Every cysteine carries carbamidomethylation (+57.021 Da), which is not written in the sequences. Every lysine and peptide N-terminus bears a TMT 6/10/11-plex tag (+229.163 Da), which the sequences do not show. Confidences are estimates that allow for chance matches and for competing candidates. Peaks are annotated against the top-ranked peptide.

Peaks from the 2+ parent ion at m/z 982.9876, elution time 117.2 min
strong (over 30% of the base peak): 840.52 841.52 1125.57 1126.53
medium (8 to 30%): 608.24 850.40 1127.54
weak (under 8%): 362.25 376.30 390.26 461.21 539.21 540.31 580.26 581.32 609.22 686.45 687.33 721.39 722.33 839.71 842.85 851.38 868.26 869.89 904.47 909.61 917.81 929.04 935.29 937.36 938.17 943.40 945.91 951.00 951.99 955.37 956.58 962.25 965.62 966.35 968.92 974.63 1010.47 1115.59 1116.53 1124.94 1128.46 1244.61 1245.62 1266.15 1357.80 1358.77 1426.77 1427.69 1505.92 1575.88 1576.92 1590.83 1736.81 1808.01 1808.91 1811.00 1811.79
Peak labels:
- y1 +K, 376.30
- y3 +FY, 686.45
- y5 +PG, 840.52
- y7 +CD, 1115.59
- y8 +E, 1244.61
- y9 +L, 1357.80
- b1 +C, 390.26
- b2 +A, 461.21
- b3 +F, 608.24
- b4 +L, 721.39
- b5 +E, 850.40
- b6 +C, 1010.47
- b7 +D, 1125.57
- a1, 362.25
- b5 M+1, 851.38
- y8 M+1, 1245.62
Proposed peptide: CAFLECDPGFYK - 99%
Mass error: +1.5 ppm
Cleavages seen: 9 of 11
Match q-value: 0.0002
Protein match: Maltase 1 (PAPYR_929, A0ABQ8UY51)
Residues: 721-732
Protein's organism: Paratrimastix pyriformis
Order not fixed by the main ion series: P8-G9, F10-Y11

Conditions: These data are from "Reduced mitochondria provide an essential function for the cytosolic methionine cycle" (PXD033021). The sample under study is from Paratrimastix pyriformis. Enzymatic digestion was performed using trypsin. Tandem mass spectra were obtained on Orbitrap Fusion by means of CID fragmentation. Fragments were measured at unit resolution, so match them within 0.5 m/z.